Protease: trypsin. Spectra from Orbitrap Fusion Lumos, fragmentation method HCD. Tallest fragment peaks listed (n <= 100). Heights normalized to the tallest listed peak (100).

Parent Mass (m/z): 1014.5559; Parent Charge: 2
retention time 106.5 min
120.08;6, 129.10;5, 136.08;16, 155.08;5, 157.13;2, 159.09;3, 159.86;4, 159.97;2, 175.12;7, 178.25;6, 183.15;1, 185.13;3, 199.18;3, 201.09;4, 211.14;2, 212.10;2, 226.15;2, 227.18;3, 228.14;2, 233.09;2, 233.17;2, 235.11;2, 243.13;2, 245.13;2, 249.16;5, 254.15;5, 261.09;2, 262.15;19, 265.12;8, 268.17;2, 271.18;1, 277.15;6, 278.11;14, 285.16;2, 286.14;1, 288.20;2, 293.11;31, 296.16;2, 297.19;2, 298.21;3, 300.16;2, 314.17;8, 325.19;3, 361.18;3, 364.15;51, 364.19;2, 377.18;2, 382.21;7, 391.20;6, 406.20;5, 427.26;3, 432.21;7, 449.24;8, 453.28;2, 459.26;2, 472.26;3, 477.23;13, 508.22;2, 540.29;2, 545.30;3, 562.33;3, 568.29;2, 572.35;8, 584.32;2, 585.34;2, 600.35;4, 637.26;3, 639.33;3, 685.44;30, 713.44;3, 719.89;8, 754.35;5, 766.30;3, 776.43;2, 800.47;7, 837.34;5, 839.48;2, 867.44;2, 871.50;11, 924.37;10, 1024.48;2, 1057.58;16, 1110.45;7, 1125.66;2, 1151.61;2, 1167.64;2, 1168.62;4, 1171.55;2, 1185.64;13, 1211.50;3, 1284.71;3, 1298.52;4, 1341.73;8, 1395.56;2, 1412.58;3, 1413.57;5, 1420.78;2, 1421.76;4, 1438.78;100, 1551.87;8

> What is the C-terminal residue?
R, arginine.

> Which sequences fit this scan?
{"YEALLPGVQWADIGQVLR": 0.90}

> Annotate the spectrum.
- imm(Y), 136.08
- internal PG, 155.08
- internal AL-CO, 157.13
- imm(W), 159.09
- y1, 175.12
- internal LP-CO, 183.15
- internal AL, 185.13
- internal LL-CO, 199.18
- internal EA, 201.09
- internal LP, 211.14
- internal LL, 227.18
- internal VQ, 228.14
- internal PGV, 254.15
- a2, 265.12
- internal LPG, 268.17
- y2-NH3, 271.18
- internal GVQ, 285.16
- internal DIG, 286.14
- y2, 288.20
- b2, 293.11
- internal EAL-H2O, 296.16
- internal ALL, 298.21
- internal ADI, 300.16
- internal EAL, 314.17
- b3, 364.15
- internal PGVQ, 382.21
- internal EALL, 427.26
- a4, 449.24
- b4, 477.23
- internal PGVQW, 568.29
- y5, 572.35
- y10-H2O^2+, 584.32
- internal PGVQWA, 639.33
- y6, 685.44
- y13^2+, 719.89
- y14^2+, 776.43
- y7, 800.47
- y8, 871.50
- y9, 1057.58
- y10-H2O, 1167.64
- y10-NH3, 1168.62
- y10, 1185.64
- y11, 1284.71
- y12, 1341.73
- y13-H2O, 1420.78
- y13-NH3, 1421.76
- y13, 1438.78
- y14, 1551.87
Apparently also in the isolation window: YNLLEGIKPGGIFLLNSTWSAEEMDSR, 3+, precursor 1014.17. Ions: y2 262.15, b2 278.11, y3 377.18, b3 391.20, y4 508.22, y5 637.26, y6 766.30, y7 837.34, y8 924.37, y9 1110.45, y10 1211.50, y12 1412.58